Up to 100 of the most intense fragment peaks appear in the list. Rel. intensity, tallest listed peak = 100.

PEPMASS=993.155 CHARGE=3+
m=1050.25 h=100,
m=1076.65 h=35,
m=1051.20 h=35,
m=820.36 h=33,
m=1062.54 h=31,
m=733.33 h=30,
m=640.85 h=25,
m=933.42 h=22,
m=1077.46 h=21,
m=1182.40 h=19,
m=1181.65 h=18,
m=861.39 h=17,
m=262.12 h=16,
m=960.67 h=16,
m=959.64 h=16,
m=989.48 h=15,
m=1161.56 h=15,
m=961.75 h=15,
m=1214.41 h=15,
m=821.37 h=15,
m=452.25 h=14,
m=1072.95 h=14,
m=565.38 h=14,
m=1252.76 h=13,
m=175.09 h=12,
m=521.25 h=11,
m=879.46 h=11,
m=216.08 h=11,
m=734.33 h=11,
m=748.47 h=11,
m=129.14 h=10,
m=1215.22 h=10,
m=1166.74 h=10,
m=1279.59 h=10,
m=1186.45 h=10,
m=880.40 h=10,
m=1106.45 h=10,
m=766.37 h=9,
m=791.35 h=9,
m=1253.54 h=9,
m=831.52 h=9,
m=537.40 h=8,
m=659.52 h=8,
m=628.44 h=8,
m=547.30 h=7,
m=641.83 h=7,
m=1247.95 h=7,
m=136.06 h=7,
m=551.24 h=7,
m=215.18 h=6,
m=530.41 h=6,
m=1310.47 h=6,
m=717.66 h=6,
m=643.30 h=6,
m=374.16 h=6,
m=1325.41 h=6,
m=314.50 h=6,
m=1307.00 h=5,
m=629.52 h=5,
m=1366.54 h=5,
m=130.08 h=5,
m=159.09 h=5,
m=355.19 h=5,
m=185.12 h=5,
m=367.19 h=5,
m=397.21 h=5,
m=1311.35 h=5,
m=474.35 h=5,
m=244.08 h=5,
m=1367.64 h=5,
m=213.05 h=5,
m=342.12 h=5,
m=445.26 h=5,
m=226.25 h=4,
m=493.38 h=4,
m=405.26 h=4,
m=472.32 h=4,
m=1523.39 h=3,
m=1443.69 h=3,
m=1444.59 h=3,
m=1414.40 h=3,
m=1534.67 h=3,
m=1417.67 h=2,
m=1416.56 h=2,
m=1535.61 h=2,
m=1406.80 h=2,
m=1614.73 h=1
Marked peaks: 136.06 = immonium Y; 159.09 = a2; 175.09 = y1; 216.08 = a3; 244.08 = b3; 262.12 = y2; 367.19 = y7^2; 521.25 = y5; 537.40 = b12^2; 551.24 = b6; 733.33 = y7; 734.33 = y7 iso1; 766.37 = b9; 820.36 = y8; 821.37 = y8 iso1; 861.39 = b10-H2O; 879.46 = b10 or y16-H2O^2; 933.42 = y9; 1050.25 = y19^2; 1062.54 = y10; 1106.45 = y20^2; 1161.56 = y11; 1214.41 = y23^2; 1443.69 = b15; 1444.59 = b15 iso1; 1534.67 = y14; 1535.61 = y14 iso1
Candidate peptides:
1. ADGSGYGSALPPEKLPYLVELSPDGSDSR (0.90)
Modified residues: none; Calculated mass: 2976.4353 Da; Bond coverage: 14 of 28; Observed mass: 2976.443 Da; Order not fixed by the main ion series: A1-G3, S4-Y6, G7-A9, E13-L15, P16-L18, P23-D24, G25-D27

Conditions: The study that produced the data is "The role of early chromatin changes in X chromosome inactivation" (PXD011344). Material from Mus musculus was analysed. The sample: strain: TX1072 female embryonic stem cell line or derived clone; material: embryonic stem cell nuclear extract; extract: anti-FLAG immunoprecipitation, on-bead digest. The proteins were cleaved with trypsin. Run on Orbitrap Fusion, fragmented with HCD. Fragments were measured at unit resolution, so match them within 0.5 m/z.